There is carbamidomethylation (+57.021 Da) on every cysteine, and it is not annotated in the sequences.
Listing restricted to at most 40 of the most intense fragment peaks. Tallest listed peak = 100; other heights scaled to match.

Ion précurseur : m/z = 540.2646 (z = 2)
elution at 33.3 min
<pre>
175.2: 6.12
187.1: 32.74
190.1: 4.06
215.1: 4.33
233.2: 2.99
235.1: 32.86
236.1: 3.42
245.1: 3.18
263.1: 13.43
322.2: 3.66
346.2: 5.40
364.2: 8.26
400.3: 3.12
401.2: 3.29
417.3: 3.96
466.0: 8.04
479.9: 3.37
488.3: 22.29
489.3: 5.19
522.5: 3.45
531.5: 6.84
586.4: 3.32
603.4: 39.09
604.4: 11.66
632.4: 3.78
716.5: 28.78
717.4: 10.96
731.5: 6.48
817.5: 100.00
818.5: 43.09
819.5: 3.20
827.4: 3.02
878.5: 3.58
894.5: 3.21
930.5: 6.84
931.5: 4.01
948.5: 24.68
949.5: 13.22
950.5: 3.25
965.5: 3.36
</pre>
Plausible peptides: {"MMTLDAIER": 0.99}
Elemental formula: C44H78N12O15S2 | Calculated mass: 1078.5151 Da | Bond coverage: 7 of 8 | Order taken from the database: I7-E8
Interpreted peaks:
175.2	y1
235.1	a2
245.1	b2-H2O
263.1	b2
346.2	b3-H2O
364.2	b3
417.3	y3
466.0	y8-H2O 2+
488.3	y4
489.3	y4 M+1
586.4	y5-NH3
603.4	y5
604.4	y5 M+1
716.5	y6
717.4	y6 M+1
817.5	y7
818.5	y7 M+1
930.5	y8-H2O
948.5	y8
949.5	y8 M+1

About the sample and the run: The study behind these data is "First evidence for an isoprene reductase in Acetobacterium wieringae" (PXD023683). Conditions of this sample: organism: enrichment culture (Acetobacterium wieringae and Comamonas sp.); material: cells; medium: H2/bicarbonate minimal medium; treatment: isoprene; time: 10 days. Proteolysis was carried out with trypsin. Data were collected with HCD fragmentation on Orbitrap Fusion Lumos. MS2 resolution: low (0.5 m/z tolerance).